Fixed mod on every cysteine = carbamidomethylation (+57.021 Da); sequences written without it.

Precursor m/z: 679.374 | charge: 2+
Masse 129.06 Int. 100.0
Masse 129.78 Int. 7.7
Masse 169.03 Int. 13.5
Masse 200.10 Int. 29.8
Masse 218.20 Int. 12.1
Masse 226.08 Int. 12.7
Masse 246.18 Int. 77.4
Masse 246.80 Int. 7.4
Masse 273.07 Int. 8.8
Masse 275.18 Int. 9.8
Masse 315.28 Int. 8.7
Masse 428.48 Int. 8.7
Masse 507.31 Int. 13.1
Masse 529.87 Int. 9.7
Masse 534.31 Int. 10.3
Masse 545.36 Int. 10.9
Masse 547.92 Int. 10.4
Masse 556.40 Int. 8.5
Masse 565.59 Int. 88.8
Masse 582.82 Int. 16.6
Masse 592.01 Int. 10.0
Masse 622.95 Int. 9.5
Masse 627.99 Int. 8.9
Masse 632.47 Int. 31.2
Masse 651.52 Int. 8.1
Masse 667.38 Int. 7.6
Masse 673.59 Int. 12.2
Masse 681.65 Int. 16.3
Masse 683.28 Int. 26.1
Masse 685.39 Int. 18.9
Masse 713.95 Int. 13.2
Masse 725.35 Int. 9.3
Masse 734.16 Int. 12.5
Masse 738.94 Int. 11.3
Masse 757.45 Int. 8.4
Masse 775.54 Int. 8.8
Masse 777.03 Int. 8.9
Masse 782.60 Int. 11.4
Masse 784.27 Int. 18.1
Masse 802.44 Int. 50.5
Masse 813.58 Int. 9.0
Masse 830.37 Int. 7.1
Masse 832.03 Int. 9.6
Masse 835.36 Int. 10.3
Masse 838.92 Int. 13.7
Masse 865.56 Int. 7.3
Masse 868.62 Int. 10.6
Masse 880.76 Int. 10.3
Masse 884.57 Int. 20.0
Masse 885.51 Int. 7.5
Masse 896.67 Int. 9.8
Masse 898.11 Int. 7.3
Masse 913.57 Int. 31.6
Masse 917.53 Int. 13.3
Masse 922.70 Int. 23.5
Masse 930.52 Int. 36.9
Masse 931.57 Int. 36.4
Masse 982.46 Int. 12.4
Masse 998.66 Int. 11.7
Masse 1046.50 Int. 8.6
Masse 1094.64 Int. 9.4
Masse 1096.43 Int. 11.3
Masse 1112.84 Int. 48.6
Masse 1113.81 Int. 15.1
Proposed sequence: IDAKKEQLADAR, probability 0.99
PTMs: none; Theoretical neutral mass: 1356.7361 Da; Backbone bonds with an ion: 8 of 11; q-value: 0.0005; Source protein: DNA topoisomerase 1 (TOP1, P11387); Protein positions: 651-662; Species: Homo sapiens; Measured neutral mass: 1356.733 Da; Order not fixed by the main ion series: L8-D10, A11-R12
Labelled peaks: 565.59 = y10++ | 246.18 = y2 | 802.44 = y7 | 930.52 = y8 | 685.39 = b6 | 545.36 = y5 | 529.87 = y9++ | 622.95 = y11++ | 1094.64 = b10-H2O | 813.58 = b7 | 556.40 = b5 | 667.38 = b6-H2O

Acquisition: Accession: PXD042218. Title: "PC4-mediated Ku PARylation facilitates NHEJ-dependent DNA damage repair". Sample organism: Homo sapiens. Experimental condition: strain: Huh7; material: cell lysate; treatment: immunoprecipitation with anti-PC4 antibody; extract: anti-PC4 immunoprecipitate. Protease for the digest: trypsin. Measured on Orbitrap Fusion (HCD). Low-resolution MS/MS; allow 0.5 m/z on fragment masses.